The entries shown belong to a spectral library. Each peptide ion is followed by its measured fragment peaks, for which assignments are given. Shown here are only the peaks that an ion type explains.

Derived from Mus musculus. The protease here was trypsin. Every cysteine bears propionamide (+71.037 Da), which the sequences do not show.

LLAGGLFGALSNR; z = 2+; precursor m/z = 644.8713
120.081 160 F immonium
175.118 71 y(1)
186.087 82 internal AGG
199.180 999 a(2)
227.175 643 b(2)
228.135 81 internal GGL
299.172 165 internal LAGG
376.193 82 y(3)
412.257 79 b(5)
489.278 115 y(4)
560.315 66 y(5)
617.340 529 y(6)
764.403 579 y(7)
877.482 129 y(8)
934.503 135 y(9)
991.527 302 y(10)
1062.563 737 y(11)
Posterior probability: 0.99

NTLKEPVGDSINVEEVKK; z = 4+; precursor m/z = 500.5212
147.113 324 y(1)
188.104 442 a(2)
216.099 419 b(2)
275.208 463 y(2)
311.174 155 b(3)-H2O
333.186 322 b(6)-H2O(2+)
374.276 230 y(3)
423.239 261 y(7)(2+)
503.322 249 y(4)
514.296 145 y(9)-H2O(2+)
523.300 425 y(9)(2+)
568.308 131 b(5)-H2O
569.296 174 b(5)-NH3
586.321 509 b(5)
609.324 507 y(11)(2+)
614.356 170 y(5)-H2O
632.362 593 y(5)
666.334 134 b(6)-NH3
683.371 333 b(6)
707.381 223 y(13)(2+)
731.420 612 y(6)
828.454 225 y(7)-NH3
845.469 999 y(7)
Posterior probability: 0.99

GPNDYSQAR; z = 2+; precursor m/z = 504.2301
70.066 300 P immonium
87.056 122 N immonium
127.086 245 a(2)
136.076 999 Y immonium
155.081 101 b(2)
175.119 201 y(1)
252.098 58 b(3)-NH3
384.148 57 b(4)
461.245 189 y(4)
739.334 90 y(6)
853.376 125 y(7)
Posterior probability: 0.99